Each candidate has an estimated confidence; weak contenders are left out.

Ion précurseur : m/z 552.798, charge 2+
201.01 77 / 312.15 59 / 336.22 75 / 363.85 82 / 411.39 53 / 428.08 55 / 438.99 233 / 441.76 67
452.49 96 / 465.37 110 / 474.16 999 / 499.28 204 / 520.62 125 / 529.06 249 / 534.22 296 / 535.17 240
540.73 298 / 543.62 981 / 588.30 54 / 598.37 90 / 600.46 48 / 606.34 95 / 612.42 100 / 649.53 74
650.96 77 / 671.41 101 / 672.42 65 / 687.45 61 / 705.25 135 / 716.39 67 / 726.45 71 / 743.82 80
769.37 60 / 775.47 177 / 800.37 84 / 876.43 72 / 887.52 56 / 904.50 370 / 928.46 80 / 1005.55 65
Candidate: VTEYLYANK[+4.0251]
How sure: almost certain
Molecular formula: C51H73[2H]4N11O16 | Share of listed intensity explained: 37% | Bond coverage: 6 of 8 | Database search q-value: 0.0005 | Source protein: NAD-dependent malic enzyme, mitochondrial (ME2, P23368) | Position in protein: 530-538 | Order taken from the database: A7-K9
Fragment annotation: 201.01 = b2, 312.15 = b3-H2O, 336.22 = y3, 499.28 = y4, 543.62 = prec-H2O 2+, 588.30 = b5-H2O, 606.34 = b5, 612.42 = y5, 769.37 = b6, 775.47 = y6, 887.52 = y7-NH3, 904.50 = y7, 1005.55 = y8

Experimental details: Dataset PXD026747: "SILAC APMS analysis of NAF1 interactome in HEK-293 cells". Sampled organism(s): Homo sapiens. Conditions of this sample: strain: Flp-In T-REx 293; material: cells; time: 3 h induction. Protein cleavage by trypsin. The mass spectrometer was LTQ Orbitrap Elite. Fragment m/z values are accurate only to about 0.5.